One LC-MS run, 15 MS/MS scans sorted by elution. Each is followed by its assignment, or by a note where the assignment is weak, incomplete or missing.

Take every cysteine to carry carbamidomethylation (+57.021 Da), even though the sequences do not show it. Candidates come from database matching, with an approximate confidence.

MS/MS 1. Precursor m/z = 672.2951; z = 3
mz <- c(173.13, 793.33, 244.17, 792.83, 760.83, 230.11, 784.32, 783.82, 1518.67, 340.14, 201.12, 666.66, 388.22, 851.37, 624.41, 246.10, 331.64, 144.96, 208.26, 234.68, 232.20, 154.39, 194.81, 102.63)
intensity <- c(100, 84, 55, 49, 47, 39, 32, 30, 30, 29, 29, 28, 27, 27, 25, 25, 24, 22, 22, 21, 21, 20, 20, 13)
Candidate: SLTQPM[Oxidation]HSHQTSCDGSPK at M+1
Confidence: likely, 80%
Runners-up: none of these, long shot, 20%
Assignments:
173.13 → a2
793.33 → y14++ isotope
244.17 → y2
792.83 → y14++
760.83 → y14-CH4SO++
230.11 → TQ internal
784.32 → y14-NH3++
783.82 → y14-H2O++
201.12 → b2
388.22 → y4
851.37 → y8

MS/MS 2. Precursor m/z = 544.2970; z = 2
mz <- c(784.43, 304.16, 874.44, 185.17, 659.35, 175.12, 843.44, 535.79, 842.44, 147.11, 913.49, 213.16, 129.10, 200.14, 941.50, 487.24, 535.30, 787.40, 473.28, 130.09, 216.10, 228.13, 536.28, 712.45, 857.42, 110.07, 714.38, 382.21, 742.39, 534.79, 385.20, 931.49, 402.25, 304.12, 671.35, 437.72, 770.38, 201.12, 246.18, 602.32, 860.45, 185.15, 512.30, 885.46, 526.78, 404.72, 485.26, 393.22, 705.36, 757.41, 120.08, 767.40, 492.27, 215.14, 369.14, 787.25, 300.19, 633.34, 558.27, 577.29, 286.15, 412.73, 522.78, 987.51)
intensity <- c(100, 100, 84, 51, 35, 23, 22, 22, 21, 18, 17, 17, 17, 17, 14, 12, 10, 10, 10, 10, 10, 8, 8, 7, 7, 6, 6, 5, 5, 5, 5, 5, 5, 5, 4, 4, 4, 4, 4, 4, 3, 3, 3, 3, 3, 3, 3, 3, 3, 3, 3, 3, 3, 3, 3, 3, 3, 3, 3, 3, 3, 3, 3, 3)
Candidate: VISQGEALNR at M+1
Confidence: near certain, 99%
Share of listed intensity explained: 34%
Assignments:
874.44 → y8
185.17 → a2
659.35 → y6
175.12 → y1
213.16 → b2
787.40 → y7
473.28 → y4
857.42 → y8-NH3
534.79 → parent-H2O++
385.20 → y7-H2O++
402.25 → y3
437.72 → y8++
770.38 → y7-NH3
602.32 → y5
485.26 → b5
300.19 → b3
987.51 → y9

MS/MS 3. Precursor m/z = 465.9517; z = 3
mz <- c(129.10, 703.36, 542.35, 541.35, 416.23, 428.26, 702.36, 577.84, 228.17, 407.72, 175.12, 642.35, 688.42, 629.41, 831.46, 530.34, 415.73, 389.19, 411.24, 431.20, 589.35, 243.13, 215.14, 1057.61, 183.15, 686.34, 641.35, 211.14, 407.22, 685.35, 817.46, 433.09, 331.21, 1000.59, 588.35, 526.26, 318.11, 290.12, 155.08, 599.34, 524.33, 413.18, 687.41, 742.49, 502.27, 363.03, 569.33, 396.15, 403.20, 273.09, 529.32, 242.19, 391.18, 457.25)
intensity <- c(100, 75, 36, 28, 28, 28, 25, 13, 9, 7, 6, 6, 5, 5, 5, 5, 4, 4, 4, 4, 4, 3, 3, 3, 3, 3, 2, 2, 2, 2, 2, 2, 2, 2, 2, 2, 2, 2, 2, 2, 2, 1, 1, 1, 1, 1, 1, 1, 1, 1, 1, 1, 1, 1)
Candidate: IKPGSGNIVINKR
Confidence: very likely, 90%
Share of listed intensity explained: 8% | Peptide ends: one end was not made by the enzyme
Assignments:
577.84 → y11++
175.12 → y1
629.41 → y5
530.34 → y4
1057.61 → y10
1000.59 → y9
742.49 → y6
569.33 → y11-NH3++
242.19 → b2

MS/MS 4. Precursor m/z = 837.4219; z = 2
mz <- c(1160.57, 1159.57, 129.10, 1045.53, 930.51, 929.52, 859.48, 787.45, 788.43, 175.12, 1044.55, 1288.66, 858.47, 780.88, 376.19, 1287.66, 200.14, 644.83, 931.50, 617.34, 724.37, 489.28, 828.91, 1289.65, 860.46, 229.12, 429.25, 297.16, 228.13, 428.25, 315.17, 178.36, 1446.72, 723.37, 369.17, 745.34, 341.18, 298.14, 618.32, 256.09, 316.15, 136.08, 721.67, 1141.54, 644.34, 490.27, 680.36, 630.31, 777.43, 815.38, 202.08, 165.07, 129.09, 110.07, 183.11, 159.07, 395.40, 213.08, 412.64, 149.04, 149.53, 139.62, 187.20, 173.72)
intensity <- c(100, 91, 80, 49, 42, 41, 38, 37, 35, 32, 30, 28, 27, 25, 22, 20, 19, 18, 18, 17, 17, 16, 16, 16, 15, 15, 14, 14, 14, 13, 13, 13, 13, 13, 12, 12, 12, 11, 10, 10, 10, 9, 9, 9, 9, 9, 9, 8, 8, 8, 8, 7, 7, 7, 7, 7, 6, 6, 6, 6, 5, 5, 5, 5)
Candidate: IN[Deamidated]SAKDDAAGLQISNR
Confidence: very likely, 95%
Share of listed intensity explained: 40%
Assignments:
1159.57 → y11
929.52 → y9
787.45 → y7
175.12 → y1
1044.55 → y10
1288.66 → y12 isotope
780.88 → y15++
376.19 → y3
1287.66 → y12
617.34 → y5
489.28 → y4
828.91 → parent-NH3++
229.12 → b2
315.17 → AKD internal
723.37 → y14++
369.17 → b4-H2O
745.34 → b7
298.14 → b3-H2O
316.15 → b3
644.34 → y12++
630.31 → b6

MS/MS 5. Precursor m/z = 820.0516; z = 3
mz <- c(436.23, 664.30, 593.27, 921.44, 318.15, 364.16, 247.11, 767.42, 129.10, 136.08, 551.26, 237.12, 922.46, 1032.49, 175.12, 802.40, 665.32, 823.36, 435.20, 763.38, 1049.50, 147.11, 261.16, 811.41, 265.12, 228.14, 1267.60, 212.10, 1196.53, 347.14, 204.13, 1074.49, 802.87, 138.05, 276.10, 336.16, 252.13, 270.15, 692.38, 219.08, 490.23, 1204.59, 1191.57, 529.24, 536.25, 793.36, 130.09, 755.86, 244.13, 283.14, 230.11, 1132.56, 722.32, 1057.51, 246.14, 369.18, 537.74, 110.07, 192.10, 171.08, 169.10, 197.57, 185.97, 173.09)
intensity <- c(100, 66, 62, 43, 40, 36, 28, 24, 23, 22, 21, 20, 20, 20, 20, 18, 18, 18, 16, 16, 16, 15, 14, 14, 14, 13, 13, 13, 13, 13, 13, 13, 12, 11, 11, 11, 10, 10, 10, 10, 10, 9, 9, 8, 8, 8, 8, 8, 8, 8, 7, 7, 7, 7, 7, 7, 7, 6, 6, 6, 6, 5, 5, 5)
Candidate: YTAATSNNPATVAM[Oxidation]QTGVAGTACGK
Confidence: near certain, 99%
Share of listed intensity explained: 65%
Assignments:
664.30 → y7
593.27 → y6
921.44 → y10
318.15 → b3-H2O
364.16 → y3
247.11 → b2-H2O
129.10 → y1-H2O
136.08 → immonium Y
237.12 → a2
1032.49 → y11-NH3
802.40 → y9-H2O
823.36 → b8
435.20 → y4
763.38 → y8
1049.50 → y11
147.11 → y1
265.12 → b2
228.14 → GVA internal
1267.60 → y13
212.10 → NP internal
1196.53 → y12
347.14 → y3-NH3
204.13 → y2
1074.49 → b11-H2O
276.10 → M[Oxidation]Q internal
336.16 → b3
252.13 → PAT-H2O internal
270.15 → PAT internal
219.08 → AM[Oxidation] internal
490.23 → b5-H2O
1191.57 → b12
536.25 → y5
130.09 → y1-NH3
244.13 → TAA internal
283.14 → NPA internal
230.11 → QT internal
169.10 → PA internal
173.09 → TA internal

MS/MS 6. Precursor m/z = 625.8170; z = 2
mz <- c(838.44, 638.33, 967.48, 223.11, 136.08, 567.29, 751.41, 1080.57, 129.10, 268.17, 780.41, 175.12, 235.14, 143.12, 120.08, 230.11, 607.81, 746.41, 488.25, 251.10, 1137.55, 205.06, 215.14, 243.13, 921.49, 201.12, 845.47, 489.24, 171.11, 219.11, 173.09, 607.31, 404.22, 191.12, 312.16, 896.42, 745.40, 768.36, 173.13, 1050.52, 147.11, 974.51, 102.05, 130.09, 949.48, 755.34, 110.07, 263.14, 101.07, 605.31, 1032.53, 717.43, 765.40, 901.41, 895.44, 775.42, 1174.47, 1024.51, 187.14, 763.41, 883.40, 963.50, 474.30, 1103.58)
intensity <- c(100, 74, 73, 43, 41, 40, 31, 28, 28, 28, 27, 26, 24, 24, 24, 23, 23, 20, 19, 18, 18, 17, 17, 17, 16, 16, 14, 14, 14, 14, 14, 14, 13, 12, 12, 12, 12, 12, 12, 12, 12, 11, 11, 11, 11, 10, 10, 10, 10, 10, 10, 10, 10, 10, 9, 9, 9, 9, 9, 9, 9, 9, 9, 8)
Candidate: ISESAEQLAFR
Confidence: likely, 70%
Runners-up: none of these, long shot, 30%
Assignments:
175.12 → y1
120.08 → immonium F
1137.55 → y10
921.49 → y8
201.12 → b2
312.16 → b3-H2O
745.40 → y6-H2O
173.13 → a2
1050.52 → y9
102.05 → immonium E
101.07 → immonium Q
763.41 → y6

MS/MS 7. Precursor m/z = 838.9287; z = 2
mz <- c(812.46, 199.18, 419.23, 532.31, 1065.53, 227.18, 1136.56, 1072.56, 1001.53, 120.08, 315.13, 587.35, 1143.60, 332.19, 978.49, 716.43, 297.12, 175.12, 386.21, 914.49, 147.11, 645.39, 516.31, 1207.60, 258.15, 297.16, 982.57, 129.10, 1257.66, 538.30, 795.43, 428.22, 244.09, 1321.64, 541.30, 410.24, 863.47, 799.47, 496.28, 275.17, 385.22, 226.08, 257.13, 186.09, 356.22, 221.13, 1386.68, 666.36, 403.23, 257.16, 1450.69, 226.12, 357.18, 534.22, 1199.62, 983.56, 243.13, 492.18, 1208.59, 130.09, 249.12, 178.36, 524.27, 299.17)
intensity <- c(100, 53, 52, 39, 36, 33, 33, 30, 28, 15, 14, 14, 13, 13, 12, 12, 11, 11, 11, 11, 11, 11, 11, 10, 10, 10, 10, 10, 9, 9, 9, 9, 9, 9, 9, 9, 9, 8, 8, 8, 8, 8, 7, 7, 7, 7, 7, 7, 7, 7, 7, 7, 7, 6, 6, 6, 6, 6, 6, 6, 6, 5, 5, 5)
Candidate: LLENAASDM[Oxidation]AIISGQK
Confidence: near certain, 99%
Share of listed intensity explained: 65%
Assignments:
199.18 → a2
419.23 → y4
532.31 → y5
1065.53 → y10
227.18 → b2
1136.56 → y11
1072.56 → y11-CH4SO
1001.53 → y10-CH4SO
315.13 → ENA internal
1143.60 → y12-CH4SO
332.19 → y3
978.49 → y9
716.43 → y7
297.12 → ENA-H2O internal
914.49 → y9-CH4SO
147.11 → y1
645.39 → y6
1207.60 → y12
258.15 → y2-NH3
129.10 → y1-H2O
428.22 → LENA internal
244.09 → EN internal
1321.64 → y13
541.30 → b5
863.47 → y8
799.47 → y8-CH4SO
275.17 → y2
226.08 → EN-H2O internal
257.13 → NAA internal
186.09 → NA internal
356.22 → b3
1386.68 → y14-CH4SO
257.16 → y2-H2O
1450.69 → y14
357.18 → LEN internal
243.13 → LE internal
130.09 → y1-NH3
524.27 → b5-NH3

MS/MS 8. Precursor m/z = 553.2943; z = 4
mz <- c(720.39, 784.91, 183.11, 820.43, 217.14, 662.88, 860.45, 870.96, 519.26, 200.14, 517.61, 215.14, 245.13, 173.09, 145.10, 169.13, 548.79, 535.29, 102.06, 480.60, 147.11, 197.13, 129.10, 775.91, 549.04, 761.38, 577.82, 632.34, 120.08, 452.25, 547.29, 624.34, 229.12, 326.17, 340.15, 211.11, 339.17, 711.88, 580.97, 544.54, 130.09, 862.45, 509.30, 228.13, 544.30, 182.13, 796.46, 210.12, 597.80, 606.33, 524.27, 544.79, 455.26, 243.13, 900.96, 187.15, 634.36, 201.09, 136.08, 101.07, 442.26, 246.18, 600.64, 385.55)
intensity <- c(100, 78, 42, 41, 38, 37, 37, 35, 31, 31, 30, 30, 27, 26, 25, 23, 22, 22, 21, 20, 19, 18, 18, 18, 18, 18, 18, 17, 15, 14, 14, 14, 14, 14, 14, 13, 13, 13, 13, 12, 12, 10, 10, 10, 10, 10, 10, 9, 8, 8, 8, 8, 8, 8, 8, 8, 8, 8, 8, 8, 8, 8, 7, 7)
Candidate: QVEITAEN[Deamidated]GLHTRPAAQFVK
Confidence: near certain, 99%
Share of listed intensity explained: 68%
Assignments:
720.39 → y13++
784.91 → y14++
820.43 → y15++
662.88 → y12++
870.96 → y16++
200.14 → a2
215.14 → IT internal
173.09 → TA internal
145.10 → TA-CO internal
548.79 → parent-H2O++++
102.06 → immonium E
480.60 → y13+++
147.11 → y1
197.13 → y3++
129.10 → y1-H2O
775.91 → y14-H2O++
549.04 → parent-NH3++++
577.82 → y10++
120.08 → immonium F
452.25 → b4-H2O
547.29 → y15+++
624.34 → b6-H2O
229.12 → VE internal
340.15 → b3-NH3
211.11 → b2-NH3
339.17 → b3-H2O
711.88 → y13-NH3++
580.97 → y16+++
130.09 → y1-NH3
862.45 → y16-NH3++
509.30 → y9++
228.13 → b2
210.12 → b2-H2O
243.13 → EI internal
900.96 → b17-NH3++
187.15 → IT-CO internal
634.36 → y11++
201.09 → AE internal
101.07 → a1
442.26 → y12+++
246.18 → y2
385.55 → y10+++

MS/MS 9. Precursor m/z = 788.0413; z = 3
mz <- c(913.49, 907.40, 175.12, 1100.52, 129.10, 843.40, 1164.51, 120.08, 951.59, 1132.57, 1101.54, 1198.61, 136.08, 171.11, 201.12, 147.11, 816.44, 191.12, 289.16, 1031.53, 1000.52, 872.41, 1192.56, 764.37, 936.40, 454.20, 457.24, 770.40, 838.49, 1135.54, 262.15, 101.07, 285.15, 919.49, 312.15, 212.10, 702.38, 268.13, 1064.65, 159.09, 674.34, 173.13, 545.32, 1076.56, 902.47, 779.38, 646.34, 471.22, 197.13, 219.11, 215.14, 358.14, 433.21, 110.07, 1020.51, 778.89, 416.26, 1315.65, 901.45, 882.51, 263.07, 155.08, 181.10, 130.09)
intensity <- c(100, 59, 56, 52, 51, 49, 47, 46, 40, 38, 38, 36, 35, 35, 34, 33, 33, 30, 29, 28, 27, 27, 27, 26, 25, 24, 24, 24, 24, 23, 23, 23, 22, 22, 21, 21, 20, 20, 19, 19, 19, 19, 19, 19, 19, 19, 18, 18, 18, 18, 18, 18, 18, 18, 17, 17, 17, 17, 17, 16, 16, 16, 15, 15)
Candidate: RPFCIM[Oxidation]DIDPTSPNATNLGAR
Confidence: very likely, 90%
Share of listed intensity explained: 32%
Assignments:
913.49 → y9
175.12 → y1
1100.52 → b9-CH4SO
1164.51 → b9
120.08 → immonium F
1198.61 → y12
816.44 → y8
1000.52 → y10
872.41 → b7-CH4SO
936.40 → b7
457.24 → y9++
285.15 → NLG internal
702.38 → y7
674.34 → b5
416.26 → y4
901.45 → y17++

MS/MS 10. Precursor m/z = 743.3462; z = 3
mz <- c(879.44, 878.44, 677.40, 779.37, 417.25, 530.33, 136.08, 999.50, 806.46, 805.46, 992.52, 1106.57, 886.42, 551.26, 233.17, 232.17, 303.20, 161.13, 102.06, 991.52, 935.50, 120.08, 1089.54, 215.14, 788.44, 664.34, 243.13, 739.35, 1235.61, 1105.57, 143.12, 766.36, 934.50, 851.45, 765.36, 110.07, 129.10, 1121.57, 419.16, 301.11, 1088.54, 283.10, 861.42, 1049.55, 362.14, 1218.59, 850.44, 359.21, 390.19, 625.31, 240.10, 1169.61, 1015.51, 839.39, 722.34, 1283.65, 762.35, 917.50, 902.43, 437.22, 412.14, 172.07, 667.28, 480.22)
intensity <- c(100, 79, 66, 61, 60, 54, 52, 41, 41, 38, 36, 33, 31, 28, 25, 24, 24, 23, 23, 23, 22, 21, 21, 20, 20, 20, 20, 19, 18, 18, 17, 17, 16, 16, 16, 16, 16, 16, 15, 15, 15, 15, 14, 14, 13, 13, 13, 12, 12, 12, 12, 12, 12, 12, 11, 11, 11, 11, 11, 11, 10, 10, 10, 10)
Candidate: ESYGIYACNGILFNHESPR at M+1
Confidence: near certain, 99%
Share of listed intensity explained: 20%
Assignments:
136.08 → immonium Y
999.50 → y8
886.42 → y7
102.06 → a1
120.08 → immonium F
739.35 → y6
110.07 → immonium H
419.16 → b4-H2O
362.14 → b3-H2O
359.21 → y3
625.31 → y5
1169.61 → y10
839.39 → y14++
722.34 → y12++
1283.65 → y11

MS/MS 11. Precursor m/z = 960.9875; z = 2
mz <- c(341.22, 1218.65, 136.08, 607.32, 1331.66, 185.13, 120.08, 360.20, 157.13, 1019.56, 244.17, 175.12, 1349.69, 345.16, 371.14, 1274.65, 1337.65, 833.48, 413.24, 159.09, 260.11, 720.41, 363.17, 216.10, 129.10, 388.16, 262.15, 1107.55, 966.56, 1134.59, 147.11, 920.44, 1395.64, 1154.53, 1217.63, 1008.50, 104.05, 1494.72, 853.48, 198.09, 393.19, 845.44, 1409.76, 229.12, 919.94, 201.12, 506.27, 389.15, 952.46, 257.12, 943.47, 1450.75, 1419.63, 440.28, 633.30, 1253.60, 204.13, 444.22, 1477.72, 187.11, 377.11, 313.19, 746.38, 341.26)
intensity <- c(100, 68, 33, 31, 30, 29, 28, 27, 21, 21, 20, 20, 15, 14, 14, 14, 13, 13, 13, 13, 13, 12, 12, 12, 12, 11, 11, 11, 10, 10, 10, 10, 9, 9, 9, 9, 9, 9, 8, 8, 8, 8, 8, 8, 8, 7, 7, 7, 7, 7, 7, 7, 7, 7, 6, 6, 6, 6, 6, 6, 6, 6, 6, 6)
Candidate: ALMQQMPIYVLSAN[Deamidated]GQR
Confidence: very likely, 95%
Share of listed intensity explained: 34%
Assignments:
1218.65 → y11
136.08 → immonium Y
1331.66 → y12-H2O
185.13 → b2
360.20 → y3
157.13 → a2
175.12 → y1
1349.69 → y12
388.16 → MQQ internal
1008.50 → y9
104.05 → immonium M
845.44 → y8
952.46 → parent-NH3++
633.30 → y6
444.22 → b4
1477.72 → y13
746.38 → y7

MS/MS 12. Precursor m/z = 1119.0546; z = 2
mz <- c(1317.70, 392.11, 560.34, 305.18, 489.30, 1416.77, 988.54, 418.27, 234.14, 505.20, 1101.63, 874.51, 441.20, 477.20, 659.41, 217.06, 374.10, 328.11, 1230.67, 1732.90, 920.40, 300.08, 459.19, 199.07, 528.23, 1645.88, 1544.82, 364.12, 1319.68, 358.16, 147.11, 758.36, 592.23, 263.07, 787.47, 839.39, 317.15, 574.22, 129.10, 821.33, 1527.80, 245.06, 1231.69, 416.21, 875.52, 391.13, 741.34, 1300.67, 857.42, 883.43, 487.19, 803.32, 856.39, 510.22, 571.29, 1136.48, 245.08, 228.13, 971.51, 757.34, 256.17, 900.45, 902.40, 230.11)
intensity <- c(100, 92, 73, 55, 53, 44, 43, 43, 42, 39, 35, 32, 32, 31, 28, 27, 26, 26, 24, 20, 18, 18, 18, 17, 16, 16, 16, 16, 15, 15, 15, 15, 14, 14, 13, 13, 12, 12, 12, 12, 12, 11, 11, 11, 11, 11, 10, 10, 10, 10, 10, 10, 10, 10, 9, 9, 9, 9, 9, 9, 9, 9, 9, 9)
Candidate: M[Oxidation]N[Deamidated]EISTQVSELNSQVAALASK
Confidence: near certain, 99%
Share of listed intensity explained: 83%
Assignments:
1317.70 → y13
392.11 → b3
560.34 → y6
305.18 → y3
489.30 → y5
1416.77 → y14
988.54 → y10
418.27 → y4
234.14 → y2
505.20 → b4
1101.63 → y11
874.51 → y9
441.20 → b4-CH4SO
477.20 → a4
659.41 → y7
374.10 → b3-H2O
328.11 → b3-CH4SO
1230.67 → y12
1732.90 → y17
920.40 → b8
199.07 → b2-CH4SO
1645.88 → y16
1544.82 → y15
364.12 → a3
358.16 → N[Deamidated]EI internal
147.11 → y1
592.23 → b5
263.07 → b2
787.47 → y8
317.15 → STQ internal
574.22 → b5-H2O
129.10 → y1-H2O
821.33 → b7
1527.80 → y15-NH3
245.06 → b2-H2O
416.21 → STQV internal
1300.67 → y13-NH3
487.19 → b4-H2O
803.32 → b7-H2O
1136.48 → b10
245.08 → N[Deamidated]E internal
228.13 → QV internal
971.51 → y10-NH3
757.34 → b7-CH4SO
256.17 → AAL internal
230.11 → TQ internal

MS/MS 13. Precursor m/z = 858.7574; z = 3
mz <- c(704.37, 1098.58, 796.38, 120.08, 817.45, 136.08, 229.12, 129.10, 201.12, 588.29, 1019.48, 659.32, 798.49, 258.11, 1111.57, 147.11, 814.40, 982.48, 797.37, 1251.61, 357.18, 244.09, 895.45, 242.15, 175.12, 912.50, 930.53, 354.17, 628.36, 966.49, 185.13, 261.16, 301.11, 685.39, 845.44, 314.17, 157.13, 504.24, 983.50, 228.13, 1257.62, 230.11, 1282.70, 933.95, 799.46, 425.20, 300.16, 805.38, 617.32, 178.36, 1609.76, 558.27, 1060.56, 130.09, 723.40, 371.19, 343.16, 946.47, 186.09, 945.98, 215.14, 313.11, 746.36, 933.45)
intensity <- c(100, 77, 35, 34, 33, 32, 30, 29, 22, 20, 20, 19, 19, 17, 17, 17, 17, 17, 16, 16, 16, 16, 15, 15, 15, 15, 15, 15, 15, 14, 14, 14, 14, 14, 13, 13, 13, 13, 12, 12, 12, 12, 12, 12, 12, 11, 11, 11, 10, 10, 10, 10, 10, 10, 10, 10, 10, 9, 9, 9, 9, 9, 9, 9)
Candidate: QELAELYVGATFGDLAVHAGGGQNR at M+1
Confidence: likely, 80%
Runners-up: Q[Deamidated]ELAELYVGATFGDLAVHAGGGQNR, long shot, 10%
Assignments (top candidate):
796.38 → y8
120.08 → immonium F
136.08 → immonium Y
588.29 → y6
659.32 → y7
258.11 → b2
814.40 → y17++
1251.61 → y13
357.18 → GDLA internal
895.45 → y9
175.12 → y1
354.17 → b3-NH3
966.49 → y10
314.17 → ELA internal
228.13 → VGA internal
230.11 → a2
425.20 → b4-NH3
300.16 → DLA internal
805.38 → y17-H2O++
617.32 → y13-H2O++
1609.76 → y17-H2O
371.19 → b3
186.09 → AGG internal

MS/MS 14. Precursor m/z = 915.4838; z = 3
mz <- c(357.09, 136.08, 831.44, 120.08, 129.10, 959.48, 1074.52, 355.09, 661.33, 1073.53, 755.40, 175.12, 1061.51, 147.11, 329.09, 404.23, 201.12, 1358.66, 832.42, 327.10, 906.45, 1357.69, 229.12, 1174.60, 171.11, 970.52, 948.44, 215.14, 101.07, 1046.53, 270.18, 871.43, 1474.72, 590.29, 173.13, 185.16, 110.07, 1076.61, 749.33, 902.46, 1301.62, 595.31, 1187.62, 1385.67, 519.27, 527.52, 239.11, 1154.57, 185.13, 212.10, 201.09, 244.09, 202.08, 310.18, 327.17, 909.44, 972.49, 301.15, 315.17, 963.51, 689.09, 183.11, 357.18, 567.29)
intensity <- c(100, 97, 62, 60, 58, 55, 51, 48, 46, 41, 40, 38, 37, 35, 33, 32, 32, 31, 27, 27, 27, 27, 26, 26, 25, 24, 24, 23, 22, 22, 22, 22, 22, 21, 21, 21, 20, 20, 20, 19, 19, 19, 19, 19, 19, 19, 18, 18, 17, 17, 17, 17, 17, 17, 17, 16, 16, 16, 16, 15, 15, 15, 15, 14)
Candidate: FTQDEVLDLIIVGGGINGAGIAADATGR at M+1
Confidence: likely, 70%
Runners-up: FTQDEVLDLIIVGGGIN[Deamidated]GAGIAADATGR, long shot, 15%
Assignments (top candidate):
831.44 → y9
120.08 → immonium F
959.48 → y11
661.33 → y7
1073.53 → y12
175.12 → y1
1061.51 → b9
404.23 → y4
1357.69 → y16
1174.60 → b10
948.44 → b8
101.07 → immonium Q
270.18 → IVG internal
590.29 → y6
902.46 → y10

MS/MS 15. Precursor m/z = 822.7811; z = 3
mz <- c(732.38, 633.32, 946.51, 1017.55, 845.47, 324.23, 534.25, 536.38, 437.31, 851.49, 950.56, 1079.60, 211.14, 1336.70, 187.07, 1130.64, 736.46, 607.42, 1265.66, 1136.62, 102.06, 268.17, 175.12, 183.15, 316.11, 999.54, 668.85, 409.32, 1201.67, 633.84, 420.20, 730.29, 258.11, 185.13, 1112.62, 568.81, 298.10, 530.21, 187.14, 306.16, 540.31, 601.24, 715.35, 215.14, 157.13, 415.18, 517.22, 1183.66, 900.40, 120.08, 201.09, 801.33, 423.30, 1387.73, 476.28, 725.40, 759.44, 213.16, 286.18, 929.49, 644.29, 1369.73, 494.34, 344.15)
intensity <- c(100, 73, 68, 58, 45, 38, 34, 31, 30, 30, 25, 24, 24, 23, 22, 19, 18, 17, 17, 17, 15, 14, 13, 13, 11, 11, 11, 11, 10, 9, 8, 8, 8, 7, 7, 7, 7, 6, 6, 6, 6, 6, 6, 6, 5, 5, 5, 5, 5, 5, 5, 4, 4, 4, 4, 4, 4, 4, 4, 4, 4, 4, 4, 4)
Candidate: PLLIVAEDVEGEALATLVVNNMR
Confidence: near certain, 99%
Share of listed intensity explained: 91%
Assignments:
732.38 → y6
633.32 → y5
946.51 → y8
1017.55 → y9
845.47 → y7
324.23 → b3
534.25 → y4
536.38 → b5
437.31 → b4
851.49 → b8
950.56 → b9
1079.60 → b10
211.14 → b2
1336.70 → b13
187.07 → EG internal
1130.64 → y10
736.46 → b7
607.42 → b6
1265.66 → b12
1136.62 → b11
102.06 → immonium E
268.17 → LAT-H2O internal
175.12 → y1
183.15 → a2
316.11 → AED internal
999.54 → y9-H2O
409.32 → a4
1201.67 → y11
420.20 → y3
258.11 → GEA internal
185.13 → AL internal
1112.62 → y10-H2O
298.10 → AED-H2O internal
187.14 → TL-CO internal
306.16 → y2
715.35 → y6-NH3
215.14 → TL internal
157.13 → AL-CO internal
415.18 → VAED internal
517.22 → y4-NH3
1183.66 → y11-H2O
201.09 → AE internal
1387.73 → y13
213.16 → IV internal
286.18 → LAT internal
929.49 → y8-NH3
1369.73 → y13-H2O
344.15 → EDV internal

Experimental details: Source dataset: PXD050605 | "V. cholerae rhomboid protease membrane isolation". Species of origin: Vibrio cholerae O1 biovar El Tor str. N16961. Conditions of this sample: strain: N16961; material: membrane fraction; fraction: gel band 10. Digestion was done with trypsin. Run on Orbitrap Fusion Lumos.